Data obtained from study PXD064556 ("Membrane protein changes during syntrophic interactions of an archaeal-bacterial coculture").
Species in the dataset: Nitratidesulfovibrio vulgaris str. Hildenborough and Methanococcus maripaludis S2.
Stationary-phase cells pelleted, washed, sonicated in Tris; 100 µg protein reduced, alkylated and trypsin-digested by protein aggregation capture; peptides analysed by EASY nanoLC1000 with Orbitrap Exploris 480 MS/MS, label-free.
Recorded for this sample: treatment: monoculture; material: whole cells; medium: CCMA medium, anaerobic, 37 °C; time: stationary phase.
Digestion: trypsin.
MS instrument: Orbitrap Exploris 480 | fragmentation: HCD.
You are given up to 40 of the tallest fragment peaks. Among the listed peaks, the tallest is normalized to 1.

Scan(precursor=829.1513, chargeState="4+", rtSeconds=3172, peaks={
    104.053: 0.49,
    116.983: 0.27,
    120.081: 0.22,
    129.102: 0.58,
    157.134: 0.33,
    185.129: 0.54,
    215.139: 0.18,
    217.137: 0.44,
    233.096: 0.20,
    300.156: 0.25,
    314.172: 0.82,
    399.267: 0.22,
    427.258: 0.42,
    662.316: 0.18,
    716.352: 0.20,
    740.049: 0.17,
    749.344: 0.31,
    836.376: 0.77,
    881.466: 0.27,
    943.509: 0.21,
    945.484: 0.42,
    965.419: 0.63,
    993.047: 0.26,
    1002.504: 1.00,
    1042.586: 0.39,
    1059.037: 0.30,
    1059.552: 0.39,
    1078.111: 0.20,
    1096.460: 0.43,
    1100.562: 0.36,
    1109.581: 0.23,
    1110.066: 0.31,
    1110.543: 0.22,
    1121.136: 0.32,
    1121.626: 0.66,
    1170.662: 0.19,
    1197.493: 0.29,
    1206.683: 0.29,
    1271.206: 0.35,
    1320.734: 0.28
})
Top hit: KMPMDIISLEVERAFENITMESSNENASK (very likely, 90%)
PTMs: none
Molecular formula: C139H229N37O50S3
Calculated mass: 3312.5676 Da
Mass error: +2.6 ppm
Intensity explained: 48%
Cleavages seen: 9 of 28
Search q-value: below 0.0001
Observed mass: 3312.576 Da
Order not shown by the fragments: K1-I6, I7-E16, N24-K29
Fragment assignments: y6+ (662.316); y7+ (749.344); y8+ (836.376); y9+ (965.419); y10+ (1096.460); y11+ (1197.493); b6+ (716.352); b16++ (945.484); b17++ (1002.504); b18++ (1059.037); b19++ (1109.581); b19+++ (740.049); y1-H2O+ (129.102); b19-H2O++ (1100.562); int IT (215.139); int TM (233.096); M immonium (104.053); F immonium (120.081)